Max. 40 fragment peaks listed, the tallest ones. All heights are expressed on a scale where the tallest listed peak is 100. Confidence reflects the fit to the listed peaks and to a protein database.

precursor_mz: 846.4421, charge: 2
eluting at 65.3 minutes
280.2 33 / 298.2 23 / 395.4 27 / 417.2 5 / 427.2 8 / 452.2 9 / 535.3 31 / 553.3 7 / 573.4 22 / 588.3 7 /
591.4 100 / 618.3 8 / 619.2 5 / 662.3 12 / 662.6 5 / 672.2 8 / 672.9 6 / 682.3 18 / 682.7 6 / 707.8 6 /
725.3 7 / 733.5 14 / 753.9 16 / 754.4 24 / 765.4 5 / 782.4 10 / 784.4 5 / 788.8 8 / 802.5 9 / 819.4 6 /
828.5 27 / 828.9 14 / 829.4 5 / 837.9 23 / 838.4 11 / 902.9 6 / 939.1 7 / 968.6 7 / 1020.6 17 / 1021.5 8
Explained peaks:
y5	588.3
y6 +H	725.3
y9 +PVV	1020.6
y13²⁺	754.4
b6	672.2
y9 M+1	1021.5
Possible identities:
- NAPLFEPVVHSTQRP	90%
Modifications: none
Formula: C76H118N22O22
Monoisotopic mass: 1690.8791 Da
Precursor error: -5.6 ppm
Bonds covered: 4 of 14
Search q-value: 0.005
From protein: EGF-like domain-containing protein (AB1Y20_015104, A0AB34JZT0)
Observed mass: 1690.870 Da
Stretches of unproven order: N1-A2, P3-E6, P7-V9, S11-P15

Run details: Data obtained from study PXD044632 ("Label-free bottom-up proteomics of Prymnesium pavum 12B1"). Taxonomy: Prymnesium parvum. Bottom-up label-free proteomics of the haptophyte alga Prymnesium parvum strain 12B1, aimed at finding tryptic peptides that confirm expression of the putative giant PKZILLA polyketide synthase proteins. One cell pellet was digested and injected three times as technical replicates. Recorded for this sample: strain: 12B1; material: lyophilized cell pellet; extract: tryptic peptides (urea/SDS lysate). Protease used: trypsin. The measurements used Orbitrap Fusion as the mass spectrometer and CID for fragmentation. Fragment m/z values are accurate only to about 0.5.